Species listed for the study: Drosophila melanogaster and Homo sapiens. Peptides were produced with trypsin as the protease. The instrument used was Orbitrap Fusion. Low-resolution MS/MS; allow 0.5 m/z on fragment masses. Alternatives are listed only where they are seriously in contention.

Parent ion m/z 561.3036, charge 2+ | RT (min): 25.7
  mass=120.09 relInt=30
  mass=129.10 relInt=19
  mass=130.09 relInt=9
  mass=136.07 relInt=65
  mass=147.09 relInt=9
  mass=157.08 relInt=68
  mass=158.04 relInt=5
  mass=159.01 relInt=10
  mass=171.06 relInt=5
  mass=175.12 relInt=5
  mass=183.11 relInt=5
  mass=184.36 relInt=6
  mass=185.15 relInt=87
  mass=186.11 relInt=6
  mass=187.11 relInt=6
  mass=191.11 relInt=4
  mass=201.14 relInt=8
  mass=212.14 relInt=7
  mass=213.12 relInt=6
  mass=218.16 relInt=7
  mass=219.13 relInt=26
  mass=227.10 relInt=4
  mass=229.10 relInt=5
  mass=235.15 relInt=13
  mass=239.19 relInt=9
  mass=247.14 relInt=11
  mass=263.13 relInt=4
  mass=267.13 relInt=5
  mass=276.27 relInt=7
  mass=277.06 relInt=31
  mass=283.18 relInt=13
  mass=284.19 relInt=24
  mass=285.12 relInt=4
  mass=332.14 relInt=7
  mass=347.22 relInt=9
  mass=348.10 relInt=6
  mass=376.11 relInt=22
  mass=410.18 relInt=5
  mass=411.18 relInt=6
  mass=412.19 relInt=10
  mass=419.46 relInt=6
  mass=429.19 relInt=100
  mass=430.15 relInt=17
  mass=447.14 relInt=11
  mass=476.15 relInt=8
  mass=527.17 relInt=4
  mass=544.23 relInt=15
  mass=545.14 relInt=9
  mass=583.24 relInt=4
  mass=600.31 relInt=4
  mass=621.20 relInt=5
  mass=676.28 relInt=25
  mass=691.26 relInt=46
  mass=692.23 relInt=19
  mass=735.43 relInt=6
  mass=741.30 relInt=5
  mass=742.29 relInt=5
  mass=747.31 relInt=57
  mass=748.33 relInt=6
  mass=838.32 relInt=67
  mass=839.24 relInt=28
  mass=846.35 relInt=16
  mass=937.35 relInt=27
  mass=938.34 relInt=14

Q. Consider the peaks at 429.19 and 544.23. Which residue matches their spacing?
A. It works out to 115.04, which fits aspartate (D) (residue mass 115.03).

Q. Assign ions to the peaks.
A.
F immonium 120.09
y1-H2O 129.10
y1 147.09
a2 157.08
b2 185.15
y2-NH3 201.14
y2 218.16
b3-NH3 267.13
b3 284.19
y3 332.14
y4-NH3 412.19
y4 429.19
y4 M+1 430.15
y5-NH3 527.17
y5 544.23
y6 691.26
y6 M+1 692.23
y7 838.32
y7 M+1 839.24
y8 937.35
y8 M+1 938.34

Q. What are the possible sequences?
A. ALVFFDPNAK (confidence 0.99)

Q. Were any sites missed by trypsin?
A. None.

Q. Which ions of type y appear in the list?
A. y1, y2, y3, y4, y5, y6, y7 and y8.

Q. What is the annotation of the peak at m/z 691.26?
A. That's y6 at m/z 691.26, in other words the last 6 residues (FDPNAK), charge 1+.